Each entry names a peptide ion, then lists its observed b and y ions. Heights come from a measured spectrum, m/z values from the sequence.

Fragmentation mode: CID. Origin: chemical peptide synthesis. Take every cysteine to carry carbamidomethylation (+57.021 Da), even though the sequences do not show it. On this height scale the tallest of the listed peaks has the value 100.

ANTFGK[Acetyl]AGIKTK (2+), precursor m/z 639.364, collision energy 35
186.087,3 <b2>
248.160,19 <y2>
287.135,11 <b3>
309.203,4 <y6++>
331.169,2 <b6++>
366.687,4 <b7++>
376.255,32 <y3>
394.255,2 <y7++>
395.198,1 <b8++>
422.766,8 <y8++>
434.203,4 <b4>
451.740,3 <b9++>
489.340,12 <y4>
491.225,4 <b5>
496.300,27 <y9++>
515.788,8 <b10++>
546.361,100 <y5>
566.311,6 <b11++>
603.846,28 <y11++>
617.398,89 <y6>
661.330,59 <b6>
732.367,8 <b7>
787.504,20 <y7>
789.389,6 <b8>
844.525,90 <y8>
902.473,12 <b9>
991.594,38 <y9>
1030.568,5 <b10>
1092.641,13 <y10>
1131.616,14 <b11>

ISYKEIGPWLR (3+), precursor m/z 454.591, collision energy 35
175.119,2 <y1>
201.123,19 <b2>
286.171,51 <y4++>
288.203,7 <y2>
314.682,23 <y5++>
367.708,3 <b6++>
371.224,2 <y6++>
396.219,11 <b7++>
435.745,2 <y7++>
444.745,9 <b8++>
474.282,15 <y3>
499.793,11 <y8++>
537.785,2 <b9++>
571.335,22 <y4>
581.324,100 <y9++>
621.324,4 <b5>
624.840,99 <y10++>
628.357,12 <y5>
734.408,8 <b6>
741.441,2 <y6>
791.430,15 <b7>
870.483,3 <y7>

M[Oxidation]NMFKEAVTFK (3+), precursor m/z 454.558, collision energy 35
147.113,8 <y1>
198.118,8 <y3++>
247.652,12 <y4++>
262.086,20 <b2>
283.171,8 <y5++>
294.181,16 <y2>
334.648,8 <b5++>
347.692,8 <y6++>
393.126,40 <b3>
395.229,84 <y3>
399.170,24 <b6++>
411.740,40 <y7++>
434.688,40 <b7++>
484.222,12 <b8++>
485.274,60 <y8++>
494.297,100 <y4>
534.746,12 <b9++>
540.195,24 <b4>
550.794,92 <y9++>
565.334,48 <y5>
607.816,64 <y10++>
668.289,8 <b5>
694.377,36 <y6>
797.332,8 <b6>
868.369,8 <b7>

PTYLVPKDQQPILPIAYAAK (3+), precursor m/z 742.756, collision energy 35
362.171,8 <b3>
367.216,2 <y7++>
423.758,1 <y8++>
452.250,2 <y4>
457.753,3 <b8++>
475.255,24 <b4>
528.826,24 <y10++>
574.324,47 <b5>
585.811,6 <b10++>
634.338,3 <b11++>
656.885,1 <y12++>
671.376,4 <b6>
690.880,8 <b12++>
714.398,4 <y13++>
733.424,39 <y7>
778.446,2 <y14++>
826.972,100 <y15++>
846.508,18 <y8>
876.506,32 <y16++>
914.498,2 <b8>
933.048,25 <y17++>
959.592,3 <y9>
1014.580,46 <y18++>
1042.557,3 <b9>
1056.645,38 <y10>
1065.104,9 <y19++>
1170.615,13 <b10>
1184.704,2 <y11>
1493.836,2 <b13>

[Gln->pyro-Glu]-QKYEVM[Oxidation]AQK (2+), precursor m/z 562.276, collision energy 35
240.134,43 <b2>
247.126,3 <y4++>
275.171,5 <y2>
346.208,27 <y3>
389.676,1 <b6++>
403.198,32 <b3>
425.194,1 <b7++>
442.713,12 <y7++>
493.244,83 <y4>
506.760,2 <y8++>
532.240,39 <b4>
592.312,90 <y5>
631.309,40 <b5>
721.355,72 <y6>
778.344,15 <b6>
849.381,11 <b7>
884.418,100 <y7>
977.440,22 <b8>

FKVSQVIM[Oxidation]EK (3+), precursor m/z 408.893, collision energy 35
147.113,2 <y1>
268.641,22 <y4++>
276.171,8 <b2>
295.668,30 <b5++>
318.175,15 <y5++>
345.203,38 <b6++>
375.239,2 <b3>
382.205,6 <y6++>
401.745,3 <b7++>
423.191,26 <y3>
425.721,2 <y7++>
462.271,2 <b4>
475.255,8 <y8++>
536.275,100 <y4>
539.302,7 <y9++>
590.330,28 <b5>
635.343,36 <y5>
689.398,14 <b6>

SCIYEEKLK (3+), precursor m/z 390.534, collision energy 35
248.070,14 <b2>
259.171,5 <y4++>
260.197,1 <y2>
361.154,2 <b3>
405.224,18 <y6++>
461.766,100 <y7++>
517.334,3 <y4>
524.217,1 <b4>
541.781,9 <y8++>
646.377,7 <y5>
653.260,2 <b5>
809.440,3 <y6>

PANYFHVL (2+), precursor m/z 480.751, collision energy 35
169.097,8 <b2>
231.170,7 <y2>
283.140,6 <b3>
365.669,82 <b6++>
368.229,8 <y3>
415.203,100 <b7++>
446.203,5 <b4>
515.298,8 <y4>
593.272,5 <b5>
678.361,7 <y5>
730.331,30 <b6>
792.404,26 <y6>
829.399,5 <b7>
863.441,10 <y7>

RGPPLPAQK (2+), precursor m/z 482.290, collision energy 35
147.113,6 <y1>
214.130,2 <b2>
222.134,2 <y4++>
275.171,5 <y2>
309.690,8 <b6++>
311.183,2 <b3>
345.208,6 <b7++>
346.208,3 <y3>
375.729,1 <y7++>
408.235,3 <b4>
409.238,3 <b8++>
443.261,47 <y4>
521.319,100 <b5>
618.372,5 <b6>
689.409,40 <b7>
750.451,4 <y7>
807.472,5 <y8>
817.468,44 <b8>

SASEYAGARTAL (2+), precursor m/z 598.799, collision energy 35
203.139,4 <y2>
246.108,2 <b3>
304.187,8 <y3>
375.151,4 <b4>
411.727,1 <y8++>
447.209,4 <b9++>
460.288,29 <y4>
497.733,18 <b10++>
519.764,40 <y10++>
531.325,9 <y5>
533.252,100 <b11++>
538.214,12 <b5>
555.283,1 <y11++>
588.346,43 <y6>
609.251,7 <b6>
659.383,35 <y7>
666.273,4 <b7>
737.310,12 <b8>
822.447,18 <y8>
893.411,28 <b9>
951.489,3 <y9>
994.459,16 <b10>
1038.521,5 <y10>
1065.496,9 <b11>

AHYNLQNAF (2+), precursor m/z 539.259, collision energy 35
166.086,8 <y1>
237.123,5 <y2>
351.166,9 <y3>
364.180,2 <b6++>
421.201,12 <b7++>
456.720,100 <b8++>
479.225,6 <y4>
486.210,2 <b4>
592.309,1 <y5>
599.294,9 <b5>
727.352,20 <b6>
841.395,11 <b7>
912.432,29 <b8>

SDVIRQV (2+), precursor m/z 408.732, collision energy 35
118.086,1 <y1>
203.066,32 <b2>
246.145,4 <y2>
302.135,58 <b3>
307.703,29 <y5++>
350.193,16 <b6++>
365.216,2 <y6++>
402.246,54 <y3>
415.219,11 <b4>
515.330,100 <y4>
571.320,9 <b5>
614.398,70 <y5>
699.378,17 <b6>
729.425,1 <y6>

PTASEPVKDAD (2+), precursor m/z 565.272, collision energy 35
199.108,13 <b2>
205.082,2 <y2>
270.145,9 <b3>
274.140,2 <y5++>
320.109,9 <y3>
357.177,9 <b4>
405.721,5 <b8++>
430.703,5 <y8++>
448.204,31 <y4>
463.235,67 <b9++>
466.222,47 <y9++>
486.219,100 <b5>
498.753,60 <b10++>
516.746,15 <y10++>
547.272,35 <y5>
583.272,4 <b6>
644.325,98 <y6>
682.341,27 <b7>
773.368,18 <y7>
810.436,22 <b8>
860.400,25 <y8>
925.463,9 <b9>
931.437,51 <y9>
996.500,9 <b10>
1032.484,9 <y10>

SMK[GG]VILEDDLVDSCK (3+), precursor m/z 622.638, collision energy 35
219.080,4 <b2>
231.112,1 <b3++>
304.639,4 <y5++>
307.143,3 <y2>
337.189,2 <b5++>
361.181,4 <y6++>
394.175,22 <y3>
418.695,2 <y7++>
458.252,9 <b7++>
461.218,10 <b3>
476.208,5 <y8++>
509.202,96 <y4>
515.766,11 <b8++>
540.729,12 <y9++>
560.286,18 <b4>
573.279,26 <b9++>
597.271,44 <y10++>
608.271,100 <y5>
629.821,14 <b10++>
653.813,16 <y11++>
673.370,33 <b5>
679.355,28 <b11++>
703.348,11 <y12++>
721.355,14 <y6>
736.869,25 <b12++>
780.385,7 <b13++>
786.454,26 <b6>
824.417,52 <y13++>
836.382,10 <y7>
860.400,5 <b14++>
889.937,2 <y14++>
915.497,8 <b7>
951.409,14 <y8>
1030.524,3 <b8>
1080.451,6 <y9>
1145.551,11 <b9>
1193.535,1 <y10>
1258.635,7 <b10>